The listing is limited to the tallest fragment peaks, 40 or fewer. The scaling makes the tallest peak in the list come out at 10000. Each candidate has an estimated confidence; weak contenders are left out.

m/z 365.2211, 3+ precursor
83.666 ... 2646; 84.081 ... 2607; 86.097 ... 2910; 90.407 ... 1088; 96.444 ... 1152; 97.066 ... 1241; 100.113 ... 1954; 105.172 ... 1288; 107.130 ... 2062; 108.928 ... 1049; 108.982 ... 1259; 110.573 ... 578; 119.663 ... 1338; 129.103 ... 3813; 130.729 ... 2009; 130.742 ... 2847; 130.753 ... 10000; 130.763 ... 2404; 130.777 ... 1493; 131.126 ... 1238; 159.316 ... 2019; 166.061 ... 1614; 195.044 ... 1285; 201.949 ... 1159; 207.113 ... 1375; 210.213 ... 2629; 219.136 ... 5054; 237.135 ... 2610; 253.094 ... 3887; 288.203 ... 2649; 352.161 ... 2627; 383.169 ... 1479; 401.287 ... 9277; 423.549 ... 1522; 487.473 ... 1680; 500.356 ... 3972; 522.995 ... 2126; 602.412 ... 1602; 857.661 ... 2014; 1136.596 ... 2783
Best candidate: VHDNKVLRI
Chance of being right: 99%
Other candidates: none in contention
Mods: none
Formula: C48H84N16O13
Precursor mass error: +1.0 ppm
Share of listed intensity explained: 27%
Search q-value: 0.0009
Source protein: Nucleolar protein 11 (NOL11, Q9H8H0)
Measured neutral mass: 1092.641 Da
Ion assignments: 401.287: y_3 | 500.356: y_4 | 86.097: Imm-L/I | 288.203: y_2 | 352.161: b_3 | 237.135: b_2 | 84.081: Imm-K-NH3

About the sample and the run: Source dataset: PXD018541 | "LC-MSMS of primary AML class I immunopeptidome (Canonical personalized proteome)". The sample originates from Homo sapiens. Conditions of this sample: material: leukemic blasts; clinical group: acute myeloid leukemia; extract: MHC class I peptides. Was there a digestion step? No, the peptides were measured without protease treatment. The mass spectrometer was Q Exactive HF.